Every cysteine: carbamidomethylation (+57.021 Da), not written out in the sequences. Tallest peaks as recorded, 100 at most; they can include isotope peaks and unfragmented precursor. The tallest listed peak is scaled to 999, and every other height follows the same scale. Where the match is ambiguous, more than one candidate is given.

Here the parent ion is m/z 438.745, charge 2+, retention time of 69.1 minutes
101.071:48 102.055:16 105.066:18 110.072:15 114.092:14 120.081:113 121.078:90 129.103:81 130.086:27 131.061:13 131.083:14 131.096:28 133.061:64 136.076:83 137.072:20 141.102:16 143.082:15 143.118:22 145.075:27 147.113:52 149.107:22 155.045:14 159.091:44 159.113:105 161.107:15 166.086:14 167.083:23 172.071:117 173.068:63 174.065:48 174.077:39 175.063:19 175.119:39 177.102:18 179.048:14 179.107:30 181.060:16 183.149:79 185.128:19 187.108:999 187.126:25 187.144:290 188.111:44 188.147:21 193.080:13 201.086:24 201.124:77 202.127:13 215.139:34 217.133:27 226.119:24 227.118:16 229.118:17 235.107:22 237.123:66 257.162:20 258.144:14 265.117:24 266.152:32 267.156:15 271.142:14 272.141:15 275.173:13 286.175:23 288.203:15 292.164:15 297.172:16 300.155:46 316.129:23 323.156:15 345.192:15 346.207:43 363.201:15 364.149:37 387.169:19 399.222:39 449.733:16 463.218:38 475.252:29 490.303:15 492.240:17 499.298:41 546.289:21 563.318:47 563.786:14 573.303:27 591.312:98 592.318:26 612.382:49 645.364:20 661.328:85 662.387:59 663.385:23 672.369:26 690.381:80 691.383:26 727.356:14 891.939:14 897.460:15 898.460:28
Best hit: KYAEVVPA (fairly confident)
PTMs: none | Formula: C41H65N9O12 | Matched intensity: 40% | Protein match: 5-methyltetrahydropteroyltriglutamate--homocysteine S-methyltransferase (LOC112277871, A9U0A5) | Taxon: Physcomitrium patens | Peptide ends: one end was not made by the enzyme
Annotation: 187.108 -> y_2; 286.175 -> y_3; 292.164 -> b_2; 363.201 -> b_3; 492.240 -> b_4; 591.312 -> b_5; 690.381 -> b_6; 345.192 -> b_3-H2O; 573.303 -> b_5-H2O; 672.369 -> b_6-H2O; 563.318 -> a_5; 662.387 -> a_6; 300.155 -> int(AEV); 364.149 -> int(YAE); 399.222 -> int(AEVV); 463.218 -> int(YAEV); 102.055 -> E immonium; 136.076 -> Y immonium; 188.111 -> y_2 iso1; 592.318 -> b_5 iso1; 663.385 -> a_6 iso1; 691.383 -> b_6 iso1

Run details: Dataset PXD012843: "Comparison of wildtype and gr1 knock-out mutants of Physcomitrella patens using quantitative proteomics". Sample source (organism): Physcomitrium patens. Protease used: trypsin. The spectra come from Q Exactive, and fragmentation was by HCD.